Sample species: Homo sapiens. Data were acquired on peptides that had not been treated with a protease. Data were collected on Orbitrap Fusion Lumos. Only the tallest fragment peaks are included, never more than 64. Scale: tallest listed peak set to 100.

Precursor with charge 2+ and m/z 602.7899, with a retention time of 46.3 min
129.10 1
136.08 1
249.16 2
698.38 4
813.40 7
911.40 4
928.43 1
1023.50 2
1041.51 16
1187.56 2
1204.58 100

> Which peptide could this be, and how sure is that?
1) YIDDRGFRY [confident, 99%]

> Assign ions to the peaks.
prec at 1204.58; y8 at 1041.51; y6 at 813.40; y5 at 698.38; y7-NH3 at 911.40; b8 at 1023.50; a2 at 249.16; Y immonium at 136.08; y7 at 928.43

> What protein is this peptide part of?
Suppressor of tumorigenicity 14 protein (ST14, Q9Y5Y6), residues 658 to 666.

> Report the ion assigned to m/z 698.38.
m/z 698.38 = y5; the last 5 residues (RGFRY), charge 1+.

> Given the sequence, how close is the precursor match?
The m/z should be 602.7909 in theory, so the error is -1.7 ppm.